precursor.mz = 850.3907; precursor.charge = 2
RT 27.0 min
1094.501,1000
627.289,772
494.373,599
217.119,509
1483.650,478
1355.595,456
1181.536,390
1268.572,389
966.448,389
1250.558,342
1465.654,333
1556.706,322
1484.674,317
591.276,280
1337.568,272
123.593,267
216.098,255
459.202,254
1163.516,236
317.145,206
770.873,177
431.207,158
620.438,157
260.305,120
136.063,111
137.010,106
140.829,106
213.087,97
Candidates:
1) SSFHPAPGNAQSSSQTP (0.99)
Mods: none
Precursor error: +4.2 ppm
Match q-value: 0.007
Protein match: Interleukin-4 receptor subunit alpha (IL4R, P24394)
Location: 793-809
Measured neutral mass: 1698.767 Da
Peak annotations: y2 +TP at 217.119, b4 at 459.202, b6 +PA at 627.289, b10 at 966.448, b11 +Q at 1094.501, b12 +S at 1181.536, b12^2+ at 591.276, b13 +S at 1268.572, b14 +S at 1355.595, b15 +Q at 1483.650, b12-H2O at 1163.516, b13-H2O at 1250.558, b14-H2O at 1337.568, b15-H2O at 1465.654, a4 at 431.207, internal QS at 216.098, internal SQT at 317.145

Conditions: organism=Homo sapiens. Conditions of this sample: strain: C1R.B*35:01; material: B-lymphoblastoid cells; genotype: transfected with HLA-B*35:01; treatment: uninfected; extract: HLA class I peptides immunopurified with W6/32 antibody; fraction: pool 7. The peptides were not produced by a protease digestion step. MS/MS acquired on Q Exactive.